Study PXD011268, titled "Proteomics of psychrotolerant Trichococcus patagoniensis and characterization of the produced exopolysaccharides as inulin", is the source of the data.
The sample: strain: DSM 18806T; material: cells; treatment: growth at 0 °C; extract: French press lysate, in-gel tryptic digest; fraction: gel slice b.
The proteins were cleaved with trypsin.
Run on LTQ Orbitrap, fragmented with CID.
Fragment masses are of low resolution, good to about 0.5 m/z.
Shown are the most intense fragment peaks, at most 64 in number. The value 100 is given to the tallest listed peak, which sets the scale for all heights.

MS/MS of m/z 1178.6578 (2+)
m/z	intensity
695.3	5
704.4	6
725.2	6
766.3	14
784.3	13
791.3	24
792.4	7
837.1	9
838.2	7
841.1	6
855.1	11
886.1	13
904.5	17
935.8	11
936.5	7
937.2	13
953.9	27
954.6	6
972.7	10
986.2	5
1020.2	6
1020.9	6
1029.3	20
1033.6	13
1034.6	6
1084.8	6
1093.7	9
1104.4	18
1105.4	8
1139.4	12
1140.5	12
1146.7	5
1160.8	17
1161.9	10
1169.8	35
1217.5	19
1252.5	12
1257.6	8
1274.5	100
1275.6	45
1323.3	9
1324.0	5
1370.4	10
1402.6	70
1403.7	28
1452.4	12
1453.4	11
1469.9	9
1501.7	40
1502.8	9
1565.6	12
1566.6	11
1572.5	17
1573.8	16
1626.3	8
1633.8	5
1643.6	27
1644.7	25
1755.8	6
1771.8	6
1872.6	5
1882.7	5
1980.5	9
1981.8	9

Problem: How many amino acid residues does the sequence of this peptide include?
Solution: The peptide has 23 residues.

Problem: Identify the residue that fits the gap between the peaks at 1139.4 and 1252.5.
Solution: Here the gap is 113.1, a match for leucine or isoleucine (L/I) with its residue mass of 113.1.

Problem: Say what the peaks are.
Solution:
* 704.4 = y6
* 791.3 = y7 +S
* 904.5 = y8 +I
* 1033.6 = y9 +E
* 1104.4 = y10 +A
* 1217.5 = y11 +L
* 1274.5 = y12 +G
* 1402.6 = y13 +K
* 1501.7 = y14 +V
* 1572.5 = y15 +A
* 1643.6 = y16 +A
* 1771.8 = y17 +Q
* 972.7 = y19++ +AT
* 1029.3 = y20++ +L
* 1093.7 = y21++ +E
* 784.3 = b8
* 855.1 = b9 +A
* 954.6 = b10 +V
* 1139.4 = b12 +KG
* 1252.5 = b13 +L
* 1452.4 = b15 +AE
* 1565.6 = b16 +I
* 695.3 = b7-H2O
* 766.3 = b8-H2O
* 936.5 = b10-H2O
* 937.2 = b10-NH3 or y18++
* 1169.8 = prec-H2O++
* 792.4 = y7 isotope
* 1034.6 = y9 isotope
* 1105.4 = y10 isotope
* 1275.6 = y12 isotope
* 1403.7 = y13 isotope
* 1453.4 = b15 isotope
* 1502.8 = y14 isotope
* 1566.6 = b16 isotope
* 1644.7 = y16 isotope

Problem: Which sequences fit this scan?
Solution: GIELATQAAVKGLAEISQTVNSR
Assignment confidence: near certain, 99%

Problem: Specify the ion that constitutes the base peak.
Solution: The signal at m/z 1274.5 corresponds to y12, namely the last 12 residues (GLAEISQTVNSR), charge 1+.